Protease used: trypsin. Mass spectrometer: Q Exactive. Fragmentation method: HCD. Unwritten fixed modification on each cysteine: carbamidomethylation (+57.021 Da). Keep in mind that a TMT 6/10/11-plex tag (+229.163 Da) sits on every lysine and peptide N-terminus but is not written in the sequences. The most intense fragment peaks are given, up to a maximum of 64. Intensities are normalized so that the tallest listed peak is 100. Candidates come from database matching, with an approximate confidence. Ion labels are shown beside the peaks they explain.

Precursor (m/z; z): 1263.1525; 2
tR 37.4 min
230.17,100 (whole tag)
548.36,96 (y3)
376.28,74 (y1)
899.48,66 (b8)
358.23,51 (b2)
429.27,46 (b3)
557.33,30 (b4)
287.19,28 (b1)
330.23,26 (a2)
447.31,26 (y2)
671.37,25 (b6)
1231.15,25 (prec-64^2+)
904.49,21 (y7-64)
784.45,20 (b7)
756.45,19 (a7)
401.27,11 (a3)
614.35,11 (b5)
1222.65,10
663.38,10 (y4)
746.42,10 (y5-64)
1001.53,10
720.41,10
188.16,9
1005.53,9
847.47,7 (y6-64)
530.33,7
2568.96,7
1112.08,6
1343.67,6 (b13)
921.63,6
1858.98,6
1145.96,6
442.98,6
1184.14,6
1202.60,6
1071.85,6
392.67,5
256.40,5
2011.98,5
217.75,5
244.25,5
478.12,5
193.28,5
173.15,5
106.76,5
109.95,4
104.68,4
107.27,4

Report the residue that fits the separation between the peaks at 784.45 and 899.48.
The gap comes to 115.03. The residue that fits is aspartate (D), residue mass 115.03.

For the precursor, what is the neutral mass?
The m/z less the proton mass (1.00728), all multiplied by 2, is 2524.290 Da.

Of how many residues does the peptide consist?
Residue count: 22.

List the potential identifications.
GAAQGGLDTSNAALTGTM[Oxidation]DTAK (confidence 99%)

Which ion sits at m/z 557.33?
The signal at m/z 557.33 is annotated b4: the first 4 residues (GAAQ), charge 1+.

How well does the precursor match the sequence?
Using the theoretical m/z of 1263.1495, one obtains an error of +2.4 ppm.

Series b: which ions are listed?
b1, b2, b3, b4, b5, b6, b7, b8 and b13.

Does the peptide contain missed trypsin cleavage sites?
Missed cleavages: none.